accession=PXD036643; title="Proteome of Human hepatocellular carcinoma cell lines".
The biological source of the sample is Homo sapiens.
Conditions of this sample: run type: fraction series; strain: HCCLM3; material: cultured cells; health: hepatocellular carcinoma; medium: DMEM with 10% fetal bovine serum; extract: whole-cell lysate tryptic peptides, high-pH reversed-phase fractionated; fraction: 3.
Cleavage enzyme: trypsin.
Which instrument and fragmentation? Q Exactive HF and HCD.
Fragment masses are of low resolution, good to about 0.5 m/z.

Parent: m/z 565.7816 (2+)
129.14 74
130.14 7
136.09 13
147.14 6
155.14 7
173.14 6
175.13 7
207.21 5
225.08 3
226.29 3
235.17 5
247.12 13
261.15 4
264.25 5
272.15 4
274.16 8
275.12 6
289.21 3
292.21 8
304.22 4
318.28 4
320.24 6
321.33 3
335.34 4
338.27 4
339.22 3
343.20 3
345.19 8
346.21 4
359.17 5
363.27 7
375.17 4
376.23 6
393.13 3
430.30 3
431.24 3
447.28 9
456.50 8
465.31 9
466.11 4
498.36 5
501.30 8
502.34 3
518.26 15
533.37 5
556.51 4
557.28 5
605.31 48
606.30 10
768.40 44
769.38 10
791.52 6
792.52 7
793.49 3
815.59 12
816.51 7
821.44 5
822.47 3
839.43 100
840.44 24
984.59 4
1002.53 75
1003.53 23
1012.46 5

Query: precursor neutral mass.
That works out to 1129.549 Da: (m/z − 1.00728) × 2.

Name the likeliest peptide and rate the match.
1. KYAYSAASGGR: firm, 99%

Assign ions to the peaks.
immonium Y 136.09 | y1 175.13 | a2 264.25 | y3-17 272.15 | b2-18 274.16 | y3 289.21 | b2 292.21 | b3-18 345.19 | y4-17 359.17 | b3 363.27 | y4 376.23 | y5-17 430.30 | y5 447.28 | a4 498.36 | y6-17 501.30 | y6-17 isotope 502.34 | y6 518.26 | y7 605.31 | y7 isotope 606.30 | y8 768.40 | y8 isotope 769.38 | y9-18 821.44 | y9 839.43 | y9 isotope 840.44 | y10 1002.53 | y10 isotope 1003.53

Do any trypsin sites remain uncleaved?
Total missed: 1 (after K1).

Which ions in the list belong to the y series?
y1, y3, y4, y5, y6, y7, y8, y9 and y10.

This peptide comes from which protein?
Integrin alpha-2 (ITGA2, P17301), residues 261 to 271.

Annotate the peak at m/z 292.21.
The annotation at m/z 292.21 is b2, which stands for the first 2 residues (KY), charge 1+.